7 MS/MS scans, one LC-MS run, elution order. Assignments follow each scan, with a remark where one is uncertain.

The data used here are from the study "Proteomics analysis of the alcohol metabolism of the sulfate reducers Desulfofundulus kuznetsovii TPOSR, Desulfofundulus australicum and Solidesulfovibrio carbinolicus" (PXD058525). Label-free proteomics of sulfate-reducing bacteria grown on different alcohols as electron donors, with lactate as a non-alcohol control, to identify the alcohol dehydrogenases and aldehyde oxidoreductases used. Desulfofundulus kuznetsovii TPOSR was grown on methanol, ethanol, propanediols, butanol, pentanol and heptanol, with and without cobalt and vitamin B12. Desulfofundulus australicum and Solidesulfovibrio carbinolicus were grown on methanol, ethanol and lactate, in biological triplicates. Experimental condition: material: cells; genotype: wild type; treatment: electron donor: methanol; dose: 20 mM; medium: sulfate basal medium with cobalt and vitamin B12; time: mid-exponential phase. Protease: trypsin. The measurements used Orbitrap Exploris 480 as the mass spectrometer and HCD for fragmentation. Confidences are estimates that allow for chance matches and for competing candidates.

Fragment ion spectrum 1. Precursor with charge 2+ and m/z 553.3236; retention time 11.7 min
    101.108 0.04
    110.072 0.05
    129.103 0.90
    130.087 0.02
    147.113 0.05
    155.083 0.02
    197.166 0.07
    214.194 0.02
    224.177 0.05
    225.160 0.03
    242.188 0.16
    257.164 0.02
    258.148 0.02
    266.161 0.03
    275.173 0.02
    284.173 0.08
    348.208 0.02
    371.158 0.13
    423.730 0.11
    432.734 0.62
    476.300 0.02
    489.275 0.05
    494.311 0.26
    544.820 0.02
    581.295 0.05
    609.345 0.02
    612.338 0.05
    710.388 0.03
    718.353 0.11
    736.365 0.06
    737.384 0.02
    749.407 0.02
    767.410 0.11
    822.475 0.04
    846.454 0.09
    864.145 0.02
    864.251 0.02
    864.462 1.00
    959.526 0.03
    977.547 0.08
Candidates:
1. KLPGTDPIHK | 0.99
PTMs: none | Molecular formula: C50H84N14O14 | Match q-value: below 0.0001 | Precursor neutral mass: 1104.633 Da
Assigned peaks:
a1 101.108
immonium H 110.072
y1-H2O 129.103
y1-NH3 130.087
y1 147.113
int PG 155.083
a2 214.194
b2-H2O 224.177
b2-NH3 225.160
b2 242.188
y2-H2O 266.161
y2 284.173
int PIH 348.208
int PGTD 371.158
y8-H2O^2 423.730
y8^2 432.734
y4-H2O 476.300
y9^2 489.275
y4 494.311
int PGTDPI 581.295
b6 612.338
y6 710.388
y7 767.410
b8 822.475
y8-H2O 846.454
y8 864.462
y9 977.547

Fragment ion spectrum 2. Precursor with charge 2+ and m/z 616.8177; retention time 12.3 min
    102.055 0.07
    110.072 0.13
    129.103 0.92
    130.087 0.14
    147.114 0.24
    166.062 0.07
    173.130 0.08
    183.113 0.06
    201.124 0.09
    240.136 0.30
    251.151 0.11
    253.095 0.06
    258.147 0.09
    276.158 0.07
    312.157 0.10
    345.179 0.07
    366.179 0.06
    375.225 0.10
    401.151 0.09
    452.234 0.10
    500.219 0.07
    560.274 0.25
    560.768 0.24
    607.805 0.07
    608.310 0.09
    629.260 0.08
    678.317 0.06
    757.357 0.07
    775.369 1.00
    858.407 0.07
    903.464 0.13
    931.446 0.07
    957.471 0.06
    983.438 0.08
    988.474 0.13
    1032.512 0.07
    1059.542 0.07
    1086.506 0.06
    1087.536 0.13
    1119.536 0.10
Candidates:
1. ISEKPGMDVEK | 0.99
PTMs: none | Molecular formula: C52H89N13O19S | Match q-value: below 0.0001 | Precursor neutral mass: 1231.621 Da
Assigned peaks:
immonium E 102.055
y1-H2O 129.103
y1-NH3 130.087
y1 147.114
a2 173.130
b2-H2O 183.113
b2 201.124
y2-H2O 258.147
y2 276.158
b3-H2O 312.157
int SEK 345.179
y3 375.225
int PGMD 401.151
y8^2 452.234
int PGMDV 500.219
y10^2 560.274
precursor-H2O^2 607.805
precursor-H2O^2+i 608.310
int PGMDVE 629.260
y6 678.317
y7-H2O 757.357
y7 775.369
b8 858.407
y8 903.464
b9 957.471
y9 1032.512
y10 1119.536

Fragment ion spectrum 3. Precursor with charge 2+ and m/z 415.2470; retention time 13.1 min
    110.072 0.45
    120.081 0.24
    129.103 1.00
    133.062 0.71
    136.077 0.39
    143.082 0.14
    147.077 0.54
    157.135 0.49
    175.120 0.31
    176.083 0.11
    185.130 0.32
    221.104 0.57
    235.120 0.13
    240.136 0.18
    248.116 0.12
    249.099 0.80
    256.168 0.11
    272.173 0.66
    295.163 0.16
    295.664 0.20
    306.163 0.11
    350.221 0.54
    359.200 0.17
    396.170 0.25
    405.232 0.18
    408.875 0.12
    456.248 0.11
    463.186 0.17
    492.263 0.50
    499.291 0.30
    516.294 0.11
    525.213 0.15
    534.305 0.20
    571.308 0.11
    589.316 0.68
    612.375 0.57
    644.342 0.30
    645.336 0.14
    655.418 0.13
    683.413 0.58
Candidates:
1. KVAEALAAG | 0.90
PTMs: none | Molecular formula: C36H64N10O12 | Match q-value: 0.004 | Precursor neutral mass: 828.479 Da
Assigned peaks:
y2 147.077
b5 499.291
b6 612.375
a7 655.418
b7 683.413

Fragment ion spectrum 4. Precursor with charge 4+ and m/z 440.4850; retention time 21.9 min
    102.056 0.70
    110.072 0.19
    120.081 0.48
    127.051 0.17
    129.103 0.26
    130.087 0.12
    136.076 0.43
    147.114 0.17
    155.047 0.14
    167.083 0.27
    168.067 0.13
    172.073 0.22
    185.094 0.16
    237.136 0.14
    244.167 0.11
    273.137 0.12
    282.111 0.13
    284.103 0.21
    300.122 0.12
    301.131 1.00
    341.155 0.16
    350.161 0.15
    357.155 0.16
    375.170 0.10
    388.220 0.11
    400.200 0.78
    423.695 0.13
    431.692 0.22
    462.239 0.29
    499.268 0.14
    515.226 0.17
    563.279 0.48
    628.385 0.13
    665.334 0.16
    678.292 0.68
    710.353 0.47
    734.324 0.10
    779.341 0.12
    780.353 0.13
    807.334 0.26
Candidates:
1. NRIDEFGVAEPDIRK | 0.60
2. anything else | 0.40
Precursor neutral mass: 1757.911 Da
Assigned peaks:
immonium E 102.056
immonium F 120.081
y1-H2O 129.103
y1-NH3 130.087
y1 147.114
b4 499.268
y5 628.385

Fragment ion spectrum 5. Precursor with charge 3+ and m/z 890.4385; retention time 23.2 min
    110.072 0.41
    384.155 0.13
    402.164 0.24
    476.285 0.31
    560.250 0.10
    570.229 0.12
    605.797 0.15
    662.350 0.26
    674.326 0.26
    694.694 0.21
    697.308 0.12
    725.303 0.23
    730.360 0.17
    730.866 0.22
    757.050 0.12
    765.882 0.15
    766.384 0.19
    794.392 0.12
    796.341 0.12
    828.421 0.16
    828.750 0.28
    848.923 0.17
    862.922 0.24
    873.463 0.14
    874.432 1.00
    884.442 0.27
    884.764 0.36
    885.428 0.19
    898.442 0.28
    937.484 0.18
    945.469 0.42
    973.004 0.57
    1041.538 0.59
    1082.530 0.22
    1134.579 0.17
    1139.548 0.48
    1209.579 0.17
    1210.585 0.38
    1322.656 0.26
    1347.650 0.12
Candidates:
1. ADNTWHAQTLALHAGHAPDADTLSR | 0.99
PTMs: none | Molecular formula: C114H173N37O38 | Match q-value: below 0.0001 | Precursor neutral mass: 2668.294 Da
Assigned peaks:
immonium H 110.072
b4-H2O 384.155
b4 402.164
y4 476.285
b5-H2O 570.229
y12^2 605.797
y6 662.350
y13^2 674.326
a6 697.308
b6 725.303
b13^2 730.360
y14^2 730.866
b14^2 765.882
y15^2 766.384
b15^2 794.392
b7 796.341
y23^3 828.421
y23^3+i 828.750
b16^2 862.922
y17^2 873.463
y8 874.432
precursor-H2O^3 884.442
precursor-NH3^3 884.764
b17^2 898.442
y18^2 937.484
y9 945.469
y19^2 973.004
y20^2 1041.538
y10 1082.530
y21^2 1134.579
y11 1139.548
b11 1209.579
y12 1210.585
b12 1322.656
y13 1347.650

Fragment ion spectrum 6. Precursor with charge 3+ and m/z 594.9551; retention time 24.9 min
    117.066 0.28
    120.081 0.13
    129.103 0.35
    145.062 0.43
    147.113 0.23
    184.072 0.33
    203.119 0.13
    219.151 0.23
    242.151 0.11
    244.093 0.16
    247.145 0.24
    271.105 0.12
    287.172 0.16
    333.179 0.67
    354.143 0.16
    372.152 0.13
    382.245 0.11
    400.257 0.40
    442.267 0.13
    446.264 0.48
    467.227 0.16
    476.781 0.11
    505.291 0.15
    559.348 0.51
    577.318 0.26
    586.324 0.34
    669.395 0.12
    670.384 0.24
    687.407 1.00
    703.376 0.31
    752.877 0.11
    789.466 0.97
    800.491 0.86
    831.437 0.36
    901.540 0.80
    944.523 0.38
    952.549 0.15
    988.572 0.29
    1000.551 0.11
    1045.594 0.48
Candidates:
1. FMPDYEPEKAELASR | 0.60
2. anything else | 0.40
Precursor neutral mass: 1781.843 Da
Assigned peaks:
immonium F 120.081
y4 446.264
y13^2 752.877
y9 1000.551

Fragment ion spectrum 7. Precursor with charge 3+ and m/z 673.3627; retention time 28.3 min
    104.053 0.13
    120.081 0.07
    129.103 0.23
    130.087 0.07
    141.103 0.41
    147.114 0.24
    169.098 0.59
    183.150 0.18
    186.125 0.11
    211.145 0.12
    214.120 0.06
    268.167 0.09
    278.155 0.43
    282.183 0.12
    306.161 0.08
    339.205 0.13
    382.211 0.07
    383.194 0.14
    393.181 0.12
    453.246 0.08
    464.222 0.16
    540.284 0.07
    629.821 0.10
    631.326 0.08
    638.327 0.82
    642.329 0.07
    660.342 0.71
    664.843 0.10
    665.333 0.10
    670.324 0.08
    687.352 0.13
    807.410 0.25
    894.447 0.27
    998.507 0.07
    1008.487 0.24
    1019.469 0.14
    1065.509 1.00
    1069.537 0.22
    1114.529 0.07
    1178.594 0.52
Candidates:
1. MADEQKTVATRLDGLLEK | 0.60
2. anything else | 0.40
Precursor neutral mass: 2017.066 Da
Assigned peaks:
immonium M 104.053
y1-H2O 129.103
y1-NH3 130.087
y1 147.114
Likely interfering peptide: APLGNSFPVADMK (2+, m/z 673.85): b2 169.098, y2 278.155, b3 282.183, b4 339.205, y3 393.181, b5 453.246, y6 660.342, y7 807.410, y9 1008.487, y10 1065.509, b11 1069.537, y11 1178.594